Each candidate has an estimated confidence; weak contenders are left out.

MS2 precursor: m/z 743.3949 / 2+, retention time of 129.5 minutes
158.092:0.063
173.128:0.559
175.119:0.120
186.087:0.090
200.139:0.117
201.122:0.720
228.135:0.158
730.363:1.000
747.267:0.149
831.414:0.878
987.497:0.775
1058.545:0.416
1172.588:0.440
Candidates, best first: {"SLLNAGVTPC[Carbamidomethyl]GLGAR": "99%"}
Mods: carbamidomethylation on C10 | Molecular formula: C62H108N20O20S | Calculated monoisotopic mass: 1484.7769 Da | Mass error: -1.1 ppm | Explained intensity: 97% | Neutral mass: 1484.775 Da | Order not fixed by the main ion series: S1-L2, G6-V7, P9-A14
Peak assignments: y(1)-NH3 158.09 | a(2) 173.13 | y(1) 175.12 | internal-NA 186.09 | internal-LN-CO 200.14 | b(2) 201.12 | internal-LN 228.14 | y(7) 730.36 | y(8) 831.41 | y(10) 987.50 | y(11) 1058.55 | y(12) 1172.59

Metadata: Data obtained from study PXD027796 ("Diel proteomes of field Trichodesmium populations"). Sample conditions: organism: Trichodesmium; material: colonies of mixed morphology; setting: open ocean surface, subtropical Atlantic; extract: SDS protein extract, tryptic digest. Proteolysis: trypsin. Instrument | Q Exactive HF.